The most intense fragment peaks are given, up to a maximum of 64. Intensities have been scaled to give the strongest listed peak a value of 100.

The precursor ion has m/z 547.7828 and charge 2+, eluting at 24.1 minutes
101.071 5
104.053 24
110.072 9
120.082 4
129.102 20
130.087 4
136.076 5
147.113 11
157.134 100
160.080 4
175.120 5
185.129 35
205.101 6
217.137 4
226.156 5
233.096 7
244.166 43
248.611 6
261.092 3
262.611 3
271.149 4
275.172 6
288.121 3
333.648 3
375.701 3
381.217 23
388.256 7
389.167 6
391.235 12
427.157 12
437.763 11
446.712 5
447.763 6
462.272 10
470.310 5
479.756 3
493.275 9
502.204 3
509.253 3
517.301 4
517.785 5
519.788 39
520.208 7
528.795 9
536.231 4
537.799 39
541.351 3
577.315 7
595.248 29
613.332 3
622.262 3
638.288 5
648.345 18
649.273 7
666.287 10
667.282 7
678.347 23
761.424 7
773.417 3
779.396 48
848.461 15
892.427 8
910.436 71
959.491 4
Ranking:
#1 AIMTTDAFPK, probability 0.99
Modifications: none; Formula: C49H79N11O15S; Theoretical neutral mass: 1093.5478 Da; Mass error: +3.0 ppm; Share of listed intensity explained: 55%
Labelled peaks: 157.13 = a2 | 910.44 = y8 | 779.40 = y7 | 244.17 = y2 | 185.13 = b2 | 104.05 = M immonium | 678.35 = y6 | 129.10 = y1-H2O | 391.24 = y3 | 147.11 = y1 | 462.27 = y4 | 892.43 = y8-H2O | 233.10 = internal MT | 389.17 = internal TTDA | 205.10 = internal MT-CO | 446.71 = y8-H2O^2+ | 226.16 = y2-H2O | 130.09 = y1-NH3 | 120.08 = F immonium | 288.12 = internal TDA
Apparently also in the isolation window: HSDSPAAQSIMELGAK (3+, m/z 547.94): 275.17 = y3 | 388.26 = y4 | 427.16 = b4 | 517.30 = y5 | 595.25 = b6 | 666.29 = b7 | 761.42 = y7 | 848.46 = y8

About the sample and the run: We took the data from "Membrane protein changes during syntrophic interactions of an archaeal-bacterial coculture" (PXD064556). Organisms in this study: Nitratidesulfovibrio vulgaris str. Hildenborough and Methanococcus maripaludis S2. The proteins underwent trypsin digestion. The instrument in this experiment was Orbitrap Exploris 480; ions were fragmented by HCD.